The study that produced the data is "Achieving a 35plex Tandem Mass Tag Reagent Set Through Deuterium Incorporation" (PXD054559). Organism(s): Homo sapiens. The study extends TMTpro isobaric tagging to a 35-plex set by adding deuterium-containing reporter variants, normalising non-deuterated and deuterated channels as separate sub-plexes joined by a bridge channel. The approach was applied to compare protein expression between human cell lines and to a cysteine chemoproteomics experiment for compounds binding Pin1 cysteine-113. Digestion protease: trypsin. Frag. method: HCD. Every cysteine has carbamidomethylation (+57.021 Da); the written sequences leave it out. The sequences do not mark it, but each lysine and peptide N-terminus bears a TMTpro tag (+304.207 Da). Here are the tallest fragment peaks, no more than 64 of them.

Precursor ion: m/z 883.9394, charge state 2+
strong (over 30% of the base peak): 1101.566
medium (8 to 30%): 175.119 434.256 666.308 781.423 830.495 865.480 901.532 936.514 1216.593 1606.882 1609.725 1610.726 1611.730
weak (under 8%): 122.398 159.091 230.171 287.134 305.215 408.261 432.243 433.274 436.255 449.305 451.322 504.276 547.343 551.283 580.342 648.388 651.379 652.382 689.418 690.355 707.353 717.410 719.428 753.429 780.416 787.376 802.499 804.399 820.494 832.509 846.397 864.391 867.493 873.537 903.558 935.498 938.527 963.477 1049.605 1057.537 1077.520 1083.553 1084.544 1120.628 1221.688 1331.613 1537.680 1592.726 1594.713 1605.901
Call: MDDPTVNWSIER
Probability: 99%
Formula: C70[13C]7H120N18[15N]2O25S | Calculated mass: 1765.8630 Da | Error: +0.7 ppm | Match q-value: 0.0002 | Species: Homo sapiens | Neutral mass: 1765.864 Da
Marked peaks:
1101.566,y9
666.308,b3
175.119,y1
1216.593,y10
305.215,whole tag
551.283,b2
1084.544,y9-17
1083.553,y9-18
436.255,b1
804.399,y6
963.477,b6
1077.520,b7
159.091,W immonium
408.261,a1
690.355,y5
1331.613,y11
787.376,y6-17
504.276,y4
846.397,b5-18
287.134,y2-17